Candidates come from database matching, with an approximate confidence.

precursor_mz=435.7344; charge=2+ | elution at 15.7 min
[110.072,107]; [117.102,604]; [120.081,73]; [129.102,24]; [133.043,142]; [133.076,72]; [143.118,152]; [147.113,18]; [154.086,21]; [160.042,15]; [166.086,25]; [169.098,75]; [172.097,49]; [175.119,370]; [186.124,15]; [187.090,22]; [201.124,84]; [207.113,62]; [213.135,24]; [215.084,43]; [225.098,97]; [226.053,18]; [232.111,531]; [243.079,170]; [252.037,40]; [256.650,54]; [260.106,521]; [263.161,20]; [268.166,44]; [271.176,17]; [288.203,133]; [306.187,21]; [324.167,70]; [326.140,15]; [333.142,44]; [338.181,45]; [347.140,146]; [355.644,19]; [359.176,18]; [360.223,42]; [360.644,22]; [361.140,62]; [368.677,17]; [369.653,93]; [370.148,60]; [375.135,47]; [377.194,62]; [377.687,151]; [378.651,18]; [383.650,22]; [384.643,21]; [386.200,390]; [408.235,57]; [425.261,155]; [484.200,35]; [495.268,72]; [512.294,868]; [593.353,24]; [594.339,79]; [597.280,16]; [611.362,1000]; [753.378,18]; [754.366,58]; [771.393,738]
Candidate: VC[Carbamidomethyl]VSHLR
Est. probability: 0.99
PTMs: carbamidomethylation on C2 | Molecular formula: C36H63N13O10S | Monoisotopic mass: 869.4542 Da | Cleavages seen: 6 of 6 | Precursor neutral mass: 869.454 Da | Stretches of unproven order: none
Fragment ions: 110.072 -> immonium H, 133.043 -> immonium C(cam), 175.119 -> y(1), 225.098 -> internal SH, 232.111 -> a(2), 256.650 -> y(4)^2, 260.106 -> b(2), 271.176 -> y(2)-NH3, 288.203 -> y(2), 306.187 -> y(5)^2, 324.167 -> internal VSH, 338.181 -> internal SHL, 347.140 -> internal C[Carbamidomethyl]VS, 359.176 -> b(3), 377.194 -> y(6)-H2O^2, 377.687 -> y(6)-NH3^2, 386.200 -> y(6)^2, 408.235 -> y(3)-NH3, 425.261 -> y(3), 484.200 -> internal C[Carbamidomethyl]VSH, 495.268 -> y(4)-NH3, 512.294 -> y(4), 593.353 -> y(5)-H2O, 594.339 -> y(5)-NH3, 611.362 -> y(5), 753.378 -> y(6)-H2O, 754.366 -> y(6)-NH3, 771.393 -> y(6)

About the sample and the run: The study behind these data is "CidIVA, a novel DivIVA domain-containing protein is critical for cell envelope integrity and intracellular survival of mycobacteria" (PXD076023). Sample conditions: organism: Mycobacterium smegmatis; material: cell lysate immunoprecipitate; treatment: anti-FLAG pull-down; time: 12 h growth. The protein sample was treated with trypsin for digestion. Instrument: orbitrap (fragmentation by HCD).